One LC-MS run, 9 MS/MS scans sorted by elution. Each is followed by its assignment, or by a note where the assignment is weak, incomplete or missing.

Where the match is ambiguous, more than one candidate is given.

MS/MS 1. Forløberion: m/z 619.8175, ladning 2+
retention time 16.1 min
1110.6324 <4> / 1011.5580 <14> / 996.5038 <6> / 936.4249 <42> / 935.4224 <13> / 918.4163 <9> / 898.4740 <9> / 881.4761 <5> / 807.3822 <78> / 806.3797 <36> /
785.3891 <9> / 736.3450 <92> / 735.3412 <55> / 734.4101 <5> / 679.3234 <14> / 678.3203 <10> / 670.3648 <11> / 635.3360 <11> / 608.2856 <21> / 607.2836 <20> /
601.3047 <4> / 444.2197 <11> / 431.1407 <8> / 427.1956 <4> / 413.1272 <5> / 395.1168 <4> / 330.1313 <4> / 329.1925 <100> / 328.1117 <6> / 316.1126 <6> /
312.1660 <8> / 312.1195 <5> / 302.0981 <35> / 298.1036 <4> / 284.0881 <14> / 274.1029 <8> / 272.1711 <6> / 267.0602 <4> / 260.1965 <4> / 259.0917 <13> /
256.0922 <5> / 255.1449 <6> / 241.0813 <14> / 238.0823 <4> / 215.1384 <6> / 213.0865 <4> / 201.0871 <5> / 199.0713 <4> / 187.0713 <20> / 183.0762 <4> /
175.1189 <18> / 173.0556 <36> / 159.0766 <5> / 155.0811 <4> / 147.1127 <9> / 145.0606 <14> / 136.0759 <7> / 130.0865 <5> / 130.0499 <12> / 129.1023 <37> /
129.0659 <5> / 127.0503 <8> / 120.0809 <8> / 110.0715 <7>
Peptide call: ELDFVSHHVR
Match confidence: 90%
Peak labels:
1110.6324 <4> ? / 1011.5580 <14> ? / 996.5038 <6> y8 / 936.4249 <42> ? / 935.4224 <13> ? / 918.4163 <9> ? / 898.4740 <9> ? / 881.4761 <5> y7 / 807.3822 <78> ? / 806.3797 <36> ? /
785.3891 <9> ? / 736.3450 <92> ? / 735.3412 <55> ? / 734.4101 <5> y6 / 679.3234 <14> ? / 678.3203 <10> ? / 670.3648 <11> ? / 635.3360 <11> y5 / 608.2856 <21> ? / 607.2836 <20> ? /
601.3047 <4> ? / 444.2197 <11> ? / 431.1407 <8> ? / 427.1956 <4> ? / 413.1272 <5> ? / 395.1168 <4> ? / 330.1313 <4> ? / 329.1925 <100> ? / 328.1117 <6> ? / 316.1126 <6> ? /
312.1660 <8> ? / 312.1195 <5> ? / 302.0981 <35> ? / 298.1036 <4> ? / 284.0881 <14> ? / 274.1029 <8> ? / 272.1711 <6> ? / 267.0602 <4> ? / 260.1965 <4> ? / 259.0917 <13> ? /
256.0922 <5> ? / 255.1449 <6> ? / 241.0813 <14> ? / 238.0823 <4> ? / 215.1384 <6> a2 / 213.0865 <4> ? / 201.0871 <5> ? / 199.0713 <4> ? / 187.0713 <20> ? / 183.0762 <4> ? /
175.1189 <18> y1 / 173.0556 <36> ? / 159.0766 <5> ? / 155.0811 <4> ? / 147.1127 <9> ? / 145.0606 <14> ? / 136.0759 <7> ? / 130.0865 <5> ? / 130.0499 <12> ? / 129.1023 <37> ? /
129.0659 <5> ? / 127.0503 <8> ? / 120.0809 <8> imm(F) / 110.0715 <7> imm(H)
Another precursor seems to contribute: DGEEAGAYDGPR, charge 2, m/z 618.76; its peaks: b2 (173.0556), y2 (272.1711), b3 (302.0981), y3 (329.1925), b4 (431.1407), y4 (444.2197), y5 (607.2836), y6 (678.3203), y7 (735.3412), y8 (806.3797), y9 (935.4224)

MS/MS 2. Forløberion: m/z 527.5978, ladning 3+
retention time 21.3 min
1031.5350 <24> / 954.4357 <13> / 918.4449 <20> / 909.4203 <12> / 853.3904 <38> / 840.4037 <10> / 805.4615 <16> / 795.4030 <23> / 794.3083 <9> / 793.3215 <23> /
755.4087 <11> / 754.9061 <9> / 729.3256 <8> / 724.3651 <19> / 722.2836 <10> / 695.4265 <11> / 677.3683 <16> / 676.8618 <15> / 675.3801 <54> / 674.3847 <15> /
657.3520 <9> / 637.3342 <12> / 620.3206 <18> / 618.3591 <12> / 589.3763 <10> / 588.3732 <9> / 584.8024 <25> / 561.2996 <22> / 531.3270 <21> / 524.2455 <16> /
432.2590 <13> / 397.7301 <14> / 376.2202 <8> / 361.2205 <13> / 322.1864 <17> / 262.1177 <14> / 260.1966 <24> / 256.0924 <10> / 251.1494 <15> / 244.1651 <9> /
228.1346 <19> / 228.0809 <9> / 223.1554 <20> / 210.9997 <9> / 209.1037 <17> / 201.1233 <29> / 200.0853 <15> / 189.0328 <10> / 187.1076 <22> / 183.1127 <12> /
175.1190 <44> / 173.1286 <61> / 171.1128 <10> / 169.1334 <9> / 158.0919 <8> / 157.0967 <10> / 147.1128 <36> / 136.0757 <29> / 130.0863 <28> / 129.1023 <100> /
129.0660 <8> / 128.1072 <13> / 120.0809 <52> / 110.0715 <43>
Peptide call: KMM[Oxidation]ADEALGSGLVSR
Match confidence: 55%
Could also be: KM[Oxidation]MADEALGSGLVSR [35%]
Positional isomers that this scan does not fully resolve.
Peak labels for the first candidate:
1031.5350 <24> ? / 954.4357 <13> ? / 918.4449 <20> ? / 909.4203 <12> ? / 853.3904 <38> ? / 840.4037 <10> ? / 805.4615 <16> ? / 795.4030 <23> ? / 794.3083 <9> ? / 793.3215 <23> b7 /
755.4087 <11> ? / 754.9061 <9> ? / 729.3256 <8> b7-CH4SO / 724.3651 <19> ? / 722.2836 <10> b6 / 695.4265 <11> ? / 677.3683 <16> ? / 676.8618 <15> ? / 675.3801 <54> y7 / 674.3847 <15> ? /
657.3520 <9> ? / 637.3342 <12> ? / 620.3206 <18> ? / 618.3591 <12> y6 / 589.3763 <10> ? / 588.3732 <9> ? / 584.8024 <25> ? / 561.2996 <22> ? / 531.3270 <21> y5 / 524.2455 <16> ? /
432.2590 <13> ? / 397.7301 <14> ? / 376.2202 <8> ? / 361.2205 <13> y3 / 322.1864 <17> ? / 262.1177 <14> ? / 260.1966 <24> ? / 256.0924 <10> ? / 251.1494 <15> ? / 244.1651 <9> ? /
228.1346 <19> ? / 228.0809 <9> ? / 223.1554 <20> ? / 210.9997 <9> ? / 209.1037 <17> ? / 201.1233 <29> ? / 200.0853 <15> ? / 189.0328 <10> ? / 187.1076 <22> ? / 183.1127 <12> ? /
175.1190 <44> y1 / 173.1286 <61> ? / 171.1128 <10> ? / 169.1334 <9> ? / 158.0919 <8> y1-NH3 / 157.0967 <10> ? / 147.1128 <36> ? / 136.0757 <29> ? / 130.0863 <28> ? / 129.1023 <100> ? /
129.0660 <8> ? / 128.1072 <13> ? / 120.0809 <52> ? / 110.0715 <43> ?

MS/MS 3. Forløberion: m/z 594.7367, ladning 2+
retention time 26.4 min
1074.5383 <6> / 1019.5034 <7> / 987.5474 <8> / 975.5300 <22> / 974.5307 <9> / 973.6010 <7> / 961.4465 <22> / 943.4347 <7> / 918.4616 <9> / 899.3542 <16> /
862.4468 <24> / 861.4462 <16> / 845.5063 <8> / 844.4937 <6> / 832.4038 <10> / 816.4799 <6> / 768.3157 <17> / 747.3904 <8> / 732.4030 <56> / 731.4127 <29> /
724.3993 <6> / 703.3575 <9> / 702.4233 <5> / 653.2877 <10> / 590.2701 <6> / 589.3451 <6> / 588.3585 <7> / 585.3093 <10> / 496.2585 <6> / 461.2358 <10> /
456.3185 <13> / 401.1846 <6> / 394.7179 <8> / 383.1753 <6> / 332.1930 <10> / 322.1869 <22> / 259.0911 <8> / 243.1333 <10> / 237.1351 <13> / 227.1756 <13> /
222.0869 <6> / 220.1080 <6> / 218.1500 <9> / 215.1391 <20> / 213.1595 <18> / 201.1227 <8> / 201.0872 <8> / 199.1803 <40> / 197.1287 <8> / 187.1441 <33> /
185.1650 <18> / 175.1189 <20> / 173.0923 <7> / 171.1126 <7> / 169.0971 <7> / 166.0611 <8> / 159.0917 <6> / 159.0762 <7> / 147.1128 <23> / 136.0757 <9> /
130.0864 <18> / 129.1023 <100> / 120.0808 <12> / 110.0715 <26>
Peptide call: TGMMDTDDFR
Match confidence: 90%
Peak labels:
1074.5383 <6> ? / 1019.5034 <7> ? / 987.5474 <8> ? / 975.5300 <22> ? / 974.5307 <9> ? / 973.6010 <7> ? / 961.4465 <22> ? / 943.4347 <7> ? / 918.4616 <9> ? / 899.3542 <16> y7 /
862.4468 <24> ? / 861.4462 <16> ? / 845.5063 <8> ? / 844.4937 <6> ? / 832.4038 <10> ? / 816.4799 <6> ? / 768.3157 <17> y6 / 747.3904 <8> ? / 732.4030 <56> ? / 731.4127 <29> ? /
724.3993 <6> ? / 703.3575 <9> ? / 702.4233 <5> ? / 653.2877 <10> y5 / 590.2701 <6> ? / 589.3451 <6> ? / 588.3585 <7> ? / 585.3093 <10> ? / 496.2585 <6> ? / 461.2358 <10> ? /
456.3185 <13> ? / 401.1846 <6> ? / 394.7179 <8> ? / 383.1753 <6> ? / 332.1930 <10> ? / 322.1869 <22> y2 / 259.0911 <8> ? / 243.1333 <10> ? / 237.1351 <13> ? / 227.1756 <13> ? /
222.0869 <6> ? / 220.1080 <6> ? / 218.1500 <9> ? / 215.1391 <20> ? / 213.1595 <18> ? / 201.1227 <8> ? / 201.0872 <8> ? / 199.1803 <40> ? / 197.1287 <8> ? / 187.1441 <33> ? /
185.1650 <18> ? / 175.1189 <20> y1 / 173.0923 <7> ? / 171.1126 <7> ? / 169.0971 <7> ? / 166.0611 <8> ? / 159.0917 <6> ? / 159.0762 <7> b2 / 147.1128 <23> ? / 136.0757 <9> ? /
130.0864 <18> ? / 129.1023 <100> ? / 120.0808 <12> imm(F) / 110.0715 <26> ?

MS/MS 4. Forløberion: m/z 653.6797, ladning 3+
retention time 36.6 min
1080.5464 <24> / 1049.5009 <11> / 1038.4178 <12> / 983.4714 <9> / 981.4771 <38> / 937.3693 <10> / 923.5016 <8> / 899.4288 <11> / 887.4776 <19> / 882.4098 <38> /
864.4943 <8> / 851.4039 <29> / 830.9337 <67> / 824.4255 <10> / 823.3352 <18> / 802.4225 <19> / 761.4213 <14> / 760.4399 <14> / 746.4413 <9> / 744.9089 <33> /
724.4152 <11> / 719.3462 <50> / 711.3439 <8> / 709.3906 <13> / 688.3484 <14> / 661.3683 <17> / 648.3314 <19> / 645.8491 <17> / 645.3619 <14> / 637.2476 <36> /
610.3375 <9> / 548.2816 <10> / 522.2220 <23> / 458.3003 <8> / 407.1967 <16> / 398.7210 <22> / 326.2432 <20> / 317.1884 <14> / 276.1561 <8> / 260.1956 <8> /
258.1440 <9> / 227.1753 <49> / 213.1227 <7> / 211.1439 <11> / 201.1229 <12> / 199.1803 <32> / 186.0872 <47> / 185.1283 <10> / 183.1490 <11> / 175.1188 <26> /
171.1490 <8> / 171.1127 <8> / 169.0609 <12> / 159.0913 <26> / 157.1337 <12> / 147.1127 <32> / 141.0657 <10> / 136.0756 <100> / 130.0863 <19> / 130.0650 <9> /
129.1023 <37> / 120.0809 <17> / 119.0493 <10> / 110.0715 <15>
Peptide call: ANIGDAQAMGQRPITFLR
Match confidence: 90%
Peak labels:
1080.5464 <24> ? / 1049.5009 <11> ? / 1038.4178 <12> ? / 983.4714 <9> ? / 981.4771 <38> ? / 937.3693 <10> ? / 923.5016 <8> ? / 899.4288 <11> ? / 887.4776 <19> y16 2+ / 882.4098 <38> ? /
864.4943 <8> ? / 851.4039 <29> ? / 830.9337 <67> y15 2+ / 824.4255 <10> ? / 823.3352 <18> ? / 802.4225 <19> y14 2+ / 761.4213 <14> ? / 760.4399 <14> ? / 746.4413 <9> ? / 744.9089 <33> y13 2+ /
724.4152 <11> ? / 719.3462 <50> ? / 711.3439 <8> ? / 709.3906 <13> y12 2+ / 688.3484 <14> ? / 661.3683 <17> ? / 648.3314 <19> ? / 645.8491 <17> ? / 645.3619 <14> y11 2+ / 637.2476 <36> ? /
610.3375 <9> ? / 548.2816 <10> ? / 522.2220 <23> ? / 458.3003 <8> ? / 407.1967 <16> ? / 398.7210 <22> ? / 326.2432 <20> ? / 317.1884 <14> ? / 276.1561 <8> ? / 260.1956 <8> ? /
258.1440 <9> ? / 227.1753 <49> ? / 213.1227 <7> ? / 211.1439 <11> ? / 201.1229 <12> ? / 199.1803 <32> ? / 186.0872 <47> b2 / 185.1283 <10> ? / 183.1490 <11> ? / 175.1188 <26> y1 /
171.1490 <8> ? / 171.1127 <8> ? / 169.0609 <12> b2-NH3 / 159.0913 <26> ? / 157.1337 <12> ? / 147.1127 <32> ? / 141.0657 <10> ? / 136.0756 <100> ? / 130.0863 <19> ? / 130.0650 <9> ? /
129.1023 <37> ? / 120.0809 <17> imm(F) / 119.0493 <10> ? / 110.0715 <15> ?

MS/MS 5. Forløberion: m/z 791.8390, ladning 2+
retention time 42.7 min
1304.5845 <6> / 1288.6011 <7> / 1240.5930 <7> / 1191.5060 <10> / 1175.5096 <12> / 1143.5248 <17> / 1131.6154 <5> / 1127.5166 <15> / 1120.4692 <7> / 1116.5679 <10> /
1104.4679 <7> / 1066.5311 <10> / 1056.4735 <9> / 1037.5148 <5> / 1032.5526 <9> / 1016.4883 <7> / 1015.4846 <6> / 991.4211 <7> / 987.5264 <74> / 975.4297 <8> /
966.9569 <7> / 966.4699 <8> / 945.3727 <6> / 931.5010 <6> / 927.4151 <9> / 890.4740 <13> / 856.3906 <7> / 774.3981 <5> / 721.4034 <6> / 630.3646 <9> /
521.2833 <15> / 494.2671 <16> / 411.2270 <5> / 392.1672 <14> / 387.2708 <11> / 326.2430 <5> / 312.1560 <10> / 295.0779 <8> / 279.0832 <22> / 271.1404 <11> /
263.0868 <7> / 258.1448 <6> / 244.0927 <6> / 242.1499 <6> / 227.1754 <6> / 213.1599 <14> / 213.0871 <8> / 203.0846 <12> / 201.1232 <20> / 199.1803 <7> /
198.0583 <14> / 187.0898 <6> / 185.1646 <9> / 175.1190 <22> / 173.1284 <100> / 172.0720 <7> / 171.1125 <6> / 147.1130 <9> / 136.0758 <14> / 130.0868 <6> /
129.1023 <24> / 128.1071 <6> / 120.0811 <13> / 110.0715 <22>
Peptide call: MM[Oxidation]IAEAYQSM[Oxidation]YGR
Match confidence: 45%
Could also be: M[Oxidation]MIAEAYQSM[Oxidation]YGR [45%]
Positional isomers that this scan does not fully resolve.
Peak labels for the first candidate:
1304.5845 <6> y11 / 1288.6011 <7> ? / 1240.5930 <7> y11-CH4SO / 1191.5060 <10> y10 / 1175.5096 <12> ? / 1143.5248 <17> ? / 1131.6154 <5> ? / 1127.5166 <15> ? / 1120.4692 <7> y9 / 1116.5679 <10> ? /
1104.4679 <7> ? / 1066.5311 <10> ? / 1056.4735 <9> y9-CH4SO / 1037.5148 <5> ? / 1032.5526 <9> ? / 1016.4883 <7> ? / 1015.4846 <6> ? / 991.4211 <7> y8 / 987.5264 <74> ? / 975.4297 <8> ? /
966.9569 <7> ? / 966.4699 <8> ? / 945.3727 <6> ? / 931.5010 <6> ? / 927.4151 <9> ? / 890.4740 <13> ? / 856.3906 <7> y7-CH4SO / 774.3981 <5> ? / 721.4034 <6> ? / 630.3646 <9> ? /
521.2833 <15> ? / 494.2671 <16> ? / 411.2270 <5> ? / 392.1672 <14> b3 / 387.2708 <11> ? / 326.2430 <5> ? / 312.1560 <10> ? / 295.0779 <8> ? / 279.0832 <22> b2 / 271.1404 <11> ? /
263.0868 <7> ? / 258.1448 <6> ? / 244.0927 <6> ? / 242.1499 <6> ? / 227.1754 <6> ? / 213.1599 <14> ? / 213.0871 <8> ? / 203.0846 <12> ? / 201.1232 <20> ? / 199.1803 <7> ? /
198.0583 <14> ? / 187.0898 <6> ? / 185.1646 <9> ? / 175.1190 <22> y1 / 173.1284 <100> ? / 172.0720 <7> ? / 171.1125 <6> ? / 147.1130 <9> ? / 136.0758 <14> imm(Y) / 130.0868 <6> ? /
129.1023 <24> ? / 128.1071 <6> ? / 120.0811 <13> ? / 110.0715 <22> ?

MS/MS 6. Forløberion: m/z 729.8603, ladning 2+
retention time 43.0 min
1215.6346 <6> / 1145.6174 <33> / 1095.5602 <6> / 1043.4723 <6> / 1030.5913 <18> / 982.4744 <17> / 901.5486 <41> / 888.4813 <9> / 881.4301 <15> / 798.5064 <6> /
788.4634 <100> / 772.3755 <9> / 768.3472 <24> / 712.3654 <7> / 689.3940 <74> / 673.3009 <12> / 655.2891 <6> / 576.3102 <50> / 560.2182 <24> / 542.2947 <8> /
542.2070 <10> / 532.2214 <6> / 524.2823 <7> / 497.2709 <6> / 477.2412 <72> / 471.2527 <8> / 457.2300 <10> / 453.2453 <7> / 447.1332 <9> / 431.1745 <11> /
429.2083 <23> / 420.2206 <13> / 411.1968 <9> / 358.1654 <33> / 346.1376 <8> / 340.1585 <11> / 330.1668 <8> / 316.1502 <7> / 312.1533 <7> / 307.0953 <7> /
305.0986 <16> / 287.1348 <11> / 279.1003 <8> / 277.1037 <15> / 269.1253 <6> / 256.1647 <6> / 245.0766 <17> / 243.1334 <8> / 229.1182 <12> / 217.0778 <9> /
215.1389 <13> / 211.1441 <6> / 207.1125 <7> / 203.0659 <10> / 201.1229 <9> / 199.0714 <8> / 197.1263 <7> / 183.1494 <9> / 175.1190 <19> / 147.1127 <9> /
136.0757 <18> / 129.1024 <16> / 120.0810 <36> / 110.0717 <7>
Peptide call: FSELTLGNAMGYR
Match confidence: 90%
Peak labels:
1215.6346 <6> ? / 1145.6174 <33> ? / 1095.5602 <6> y10 / 1043.4723 <6> ? / 1030.5913 <18> ? / 982.4744 <17> y9 / 901.5486 <41> ? / 888.4813 <9> ? / 881.4301 <15> y8 / 798.5064 <6> ? /
788.4634 <100> ? / 772.3755 <9> ? / 768.3472 <24> y7 / 712.3654 <7> ? / 689.3940 <74> ? / 673.3009 <12> ? / 655.2891 <6> ? / 576.3102 <50> ? / 560.2182 <24> ? / 542.2947 <8> ? /
542.2070 <10> ? / 532.2214 <6> ? / 524.2823 <7> ? / 497.2709 <6> ? / 477.2412 <72> ? / 471.2527 <8> ? / 457.2300 <10> ? / 453.2453 <7> ? / 447.1332 <9> ? / 431.1745 <11> ? /
429.2083 <23> ? / 420.2206 <13> ? / 411.1968 <9> ? / 358.1654 <33> ? / 346.1376 <8> b3-H2O / 340.1585 <11> ? / 330.1668 <8> SEL internal / 316.1502 <7> ? / 312.1533 <7> SEL-H2O internal / 307.0953 <7> ? /
305.0986 <16> ? / 287.1348 <11> ? / 279.1003 <8> ? / 277.1037 <15> ? / 269.1253 <6> ? / 256.1647 <6> ? / 245.0766 <17> ? / 243.1334 <8> ? / 229.1182 <12> ? / 217.0778 <9> ? /
215.1389 <13> ? / 211.1441 <6> ? / 207.1125 <7> a2 / 203.0659 <10> ? / 201.1229 <9> ? / 199.0714 <8> ? / 197.1263 <7> ? / 183.1494 <9> ? / 175.1190 <19> y1 / 147.1127 <9> ? /
136.0757 <18> imm(Y) / 129.1024 <16> ? / 120.0810 <36> imm(F) / 110.0717 <7> ?

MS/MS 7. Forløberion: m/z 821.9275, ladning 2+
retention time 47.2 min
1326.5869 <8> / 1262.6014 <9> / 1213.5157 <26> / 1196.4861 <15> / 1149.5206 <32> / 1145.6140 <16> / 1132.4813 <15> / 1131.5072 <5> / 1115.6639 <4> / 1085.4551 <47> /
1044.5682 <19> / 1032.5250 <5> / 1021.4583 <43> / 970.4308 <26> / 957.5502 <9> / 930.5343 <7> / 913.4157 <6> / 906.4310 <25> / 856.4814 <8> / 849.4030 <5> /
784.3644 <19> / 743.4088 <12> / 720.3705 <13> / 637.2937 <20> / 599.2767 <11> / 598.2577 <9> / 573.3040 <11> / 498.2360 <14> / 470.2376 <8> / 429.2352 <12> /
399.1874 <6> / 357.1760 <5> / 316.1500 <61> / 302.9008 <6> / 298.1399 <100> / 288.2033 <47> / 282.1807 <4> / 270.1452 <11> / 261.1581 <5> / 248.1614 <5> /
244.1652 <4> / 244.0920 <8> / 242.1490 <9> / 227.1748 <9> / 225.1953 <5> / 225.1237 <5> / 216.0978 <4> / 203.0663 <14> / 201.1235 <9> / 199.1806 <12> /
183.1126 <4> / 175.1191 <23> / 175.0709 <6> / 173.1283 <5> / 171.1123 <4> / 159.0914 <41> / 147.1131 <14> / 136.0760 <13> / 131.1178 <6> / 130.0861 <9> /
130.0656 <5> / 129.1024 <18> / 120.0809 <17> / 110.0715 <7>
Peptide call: [Gln->pyro-Glu]-QSIWTSTISSHLATK
Match confidence: 99%
Peak labels:
1326.5869 <8> ? / 1262.6014 <9> ? / 1213.5157 <26> ? / 1196.4861 <15> ? / 1149.5206 <32> ? / 1145.6140 <16> y11 / 1132.4813 <15> ? / 1131.5072 <5> ? / 1115.6639 <4> ? / 1085.4551 <47> ? /
1044.5682 <19> y10 / 1032.5250 <5> ? / 1021.4583 <43> ? / 970.4308 <26> ? / 957.5502 <9> y9 / 930.5343 <7> ? / 913.4157 <6> ? / 906.4310 <25> ? / 856.4814 <8> y8 / 849.4030 <5> ? /
784.3644 <19> ? / 743.4088 <12> y7 / 720.3705 <13> ? / 637.2937 <20> ? / 599.2767 <11> b5 / 598.2577 <9> ? / 573.3040 <11> y11 2+ / 498.2360 <14> b4 / 470.2376 <8> a4 / 429.2352 <12> ? /
399.1874 <6> ? / 357.1760 <5> ? / 316.1500 <61> ? / 302.9008 <6> ? / 298.1399 <100> ? / 288.2033 <47> ? / 282.1807 <4> ? / 270.1452 <11> ? / 261.1581 <5> ? / 248.1614 <5> y2 /
244.1652 <4> ? / 244.0920 <8> ? / 242.1490 <9> ? / 227.1748 <9> ? / 225.1953 <5> ? / 225.1237 <5> ? / 216.0978 <4> ? / 203.0663 <14> ? / 201.1235 <9> ? / 199.1806 <12> ? /
183.1126 <4> ? / 175.1191 <23> ? / 175.0709 <6> ? / 173.1283 <5> ? / 171.1123 <4> ? / 159.0914 <41> imm(W) / 147.1131 <14> y1 / 136.0760 <13> ? / 131.1178 <6> ? / 130.0861 <9> y1-NH3 /
130.0656 <5> ? / 129.1024 <18> y1-H2O / 120.0809 <17> ? / 110.0715 <7> imm(H)
Another precursor seems to contribute: DSLLQDGEFSM[Oxidation]DLR, charge 2, m/z 821.38; its peaks: y1 (175.1191), b2 (203.0663), y2 (288.2033), b3 (316.1500), b4 (429.2352), y5 (637.2937), y6 (784.3644), y7 (913.4157), y8 (970.4308), y9 (1085.4551), y10 (1213.5157)

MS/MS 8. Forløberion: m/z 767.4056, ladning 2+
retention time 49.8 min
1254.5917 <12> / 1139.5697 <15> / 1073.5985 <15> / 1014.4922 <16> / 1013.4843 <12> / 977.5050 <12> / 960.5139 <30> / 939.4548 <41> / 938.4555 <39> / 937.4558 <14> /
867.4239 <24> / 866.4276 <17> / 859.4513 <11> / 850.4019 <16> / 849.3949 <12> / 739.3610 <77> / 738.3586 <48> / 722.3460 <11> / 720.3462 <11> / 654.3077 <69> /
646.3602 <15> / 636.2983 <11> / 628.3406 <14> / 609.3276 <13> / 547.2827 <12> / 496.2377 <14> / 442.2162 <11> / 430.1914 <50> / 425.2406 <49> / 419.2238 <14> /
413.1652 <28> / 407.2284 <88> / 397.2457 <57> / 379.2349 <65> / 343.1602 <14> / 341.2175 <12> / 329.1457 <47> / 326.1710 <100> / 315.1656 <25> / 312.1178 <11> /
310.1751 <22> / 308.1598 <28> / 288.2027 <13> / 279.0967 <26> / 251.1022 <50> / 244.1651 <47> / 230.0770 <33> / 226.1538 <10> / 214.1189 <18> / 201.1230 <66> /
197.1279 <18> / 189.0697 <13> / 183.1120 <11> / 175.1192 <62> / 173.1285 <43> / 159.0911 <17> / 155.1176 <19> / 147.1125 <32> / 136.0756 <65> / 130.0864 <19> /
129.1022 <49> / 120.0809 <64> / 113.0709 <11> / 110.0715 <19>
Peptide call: GMLSAITNVVQNTGK picked at isotope +1
Match confidence: 85%
Peak labels:
1254.5917 <12> ? / 1139.5697 <15> ? / 1073.5985 <15> y10 / 1014.4922 <16> ? / 1013.4843 <12> ? / 977.5050 <12> ? / 960.5139 <30> y9 / 939.4548 <41> ? / 938.4555 <39> ? / 937.4558 <14> ? /
867.4239 <24> ? / 866.4276 <17> ? / 859.4513 <11> y8 / 850.4019 <16> ? / 849.3949 <12> ? / 739.3610 <77> ? / 738.3586 <48> ? / 722.3460 <11> ? / 720.3462 <11> ? / 654.3077 <69> ? /
646.3602 <15> y6 / 636.2983 <11> ? / 628.3406 <14> y6-H2O / 609.3276 <13> ? / 547.2827 <12> y5 / 496.2377 <14> ? / 442.2162 <11> b5-H2O / 430.1914 <50> ? / 425.2406 <49> ? / 419.2238 <14> y4 /
413.1652 <28> ? / 407.2284 <88> ? / 397.2457 <57> ? / 379.2349 <65> ? / 343.1602 <14> ? / 341.2175 <12> ? / 329.1457 <47> ? / 326.1710 <100> ? / 315.1656 <25> ? / 312.1178 <11> ? /
310.1751 <22> ? / 308.1598 <28> ? / 288.2027 <13> ? / 279.0967 <26> ? / 251.1022 <50> ? / 244.1651 <47> ? / 230.0770 <33> ? / 226.1538 <10> ? / 214.1189 <18> ? / 201.1230 <66> ? /
197.1279 <18> ? / 189.0697 <13> b2 / 183.1120 <11> ? / 175.1192 <62> ? / 173.1285 <43> ? / 159.0911 <17> ? / 155.1176 <19> ? / 147.1125 <32> y1 / 136.0756 <65> ? / 130.0864 <19> y1-NH3 /
129.1022 <49> y1-H2O / 120.0809 <64> ? / 113.0709 <11> ? / 110.0715 <19> ?

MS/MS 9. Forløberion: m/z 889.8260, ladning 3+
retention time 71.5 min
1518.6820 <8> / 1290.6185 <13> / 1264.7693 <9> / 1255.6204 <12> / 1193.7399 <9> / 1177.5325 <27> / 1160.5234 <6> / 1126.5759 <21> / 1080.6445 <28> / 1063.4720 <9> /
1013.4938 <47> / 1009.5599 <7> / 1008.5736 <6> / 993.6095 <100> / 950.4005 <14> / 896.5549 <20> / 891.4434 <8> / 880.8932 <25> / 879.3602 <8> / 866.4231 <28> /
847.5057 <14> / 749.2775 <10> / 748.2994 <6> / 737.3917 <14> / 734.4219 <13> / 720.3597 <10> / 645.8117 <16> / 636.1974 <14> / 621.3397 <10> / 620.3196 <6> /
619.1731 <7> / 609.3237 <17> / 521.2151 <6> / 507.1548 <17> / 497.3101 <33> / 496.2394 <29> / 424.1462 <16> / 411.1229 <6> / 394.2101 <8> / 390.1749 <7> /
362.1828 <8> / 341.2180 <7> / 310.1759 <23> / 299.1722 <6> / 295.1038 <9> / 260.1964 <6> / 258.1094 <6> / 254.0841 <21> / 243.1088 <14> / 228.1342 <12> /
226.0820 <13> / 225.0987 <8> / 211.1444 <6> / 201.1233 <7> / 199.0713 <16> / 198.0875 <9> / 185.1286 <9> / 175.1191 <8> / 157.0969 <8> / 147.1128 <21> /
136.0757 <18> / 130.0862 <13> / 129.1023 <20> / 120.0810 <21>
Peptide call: GFGGAMTDAAALNILALSPPAQNLLLK
Match confidence: 99%
Peak labels:
1518.6820 <8> ? / 1290.6185 <13> b14 / 1264.7693 <9> y12 / 1255.6204 <12> ? / 1193.7399 <9> y11 / 1177.5325 <27> b13 / 1160.5234 <6> b13-NH3 / 1126.5759 <21> ? / 1080.6445 <28> y10 / 1063.4720 <9> b12 /
1013.4938 <47> ? / 1009.5599 <7> ? / 1008.5736 <6> ? / 993.6095 <100> y9 / 950.4005 <14> b11 / 896.5549 <20> y8 / 891.4434 <8> ? / 880.8932 <25> ? / 879.3602 <8> b10 / 866.4231 <28> ? /
847.5057 <14> ? / 749.2775 <10> ? / 748.2994 <6> ? / 737.3917 <14> ? / 734.4219 <13> ? / 720.3597 <10> ? / 645.8117 <16> ? / 636.1974 <14> ? / 621.3397 <10> PPAQNL internal / 620.3196 <6> ? /
619.1731 <7> ? / 609.3237 <17> ? / 521.2151 <6> b6 / 507.1548 <17> ? / 497.3101 <33> y9 2+ / 496.2394 <29> ? / 424.1462 <16> ? / 411.1229 <6> ? / 394.2101 <8> PPAQ internal / 390.1749 <7> b5 /
362.1828 <8> a5 / 341.2180 <7> LNI internal / 310.1759 <23> ? / 299.1722 <6> ALN internal / 295.1038 <9> ? / 260.1964 <6> y2 / 258.1094 <6> DAA internal / 254.0841 <21> ? / 243.1088 <14> ? / 228.1342 <12> ? /
226.0820 <13> ? / 225.0987 <8> ? / 211.1444 <6> ? / 201.1233 <7> ? / 199.0713 <16> ? / 198.0875 <9> ? / 185.1286 <9> ? / 175.1191 <8> ? / 157.0969 <8> ? / 147.1128 <21> y1 /
136.0757 <18> ? / 130.0862 <13> y1-NH3 / 129.1023 <20> y1-H2O / 120.0810 <21> imm(F)

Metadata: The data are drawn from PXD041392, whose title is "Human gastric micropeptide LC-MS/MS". Organism of origin: Homo sapiens. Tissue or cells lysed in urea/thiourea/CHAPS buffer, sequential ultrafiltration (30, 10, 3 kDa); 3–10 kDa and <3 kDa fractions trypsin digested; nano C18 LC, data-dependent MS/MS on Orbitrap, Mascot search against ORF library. The protease here was trypsin. Spectra were acquired by HCD fragmentation; the instrument was Orbitrap Fusion Lumos.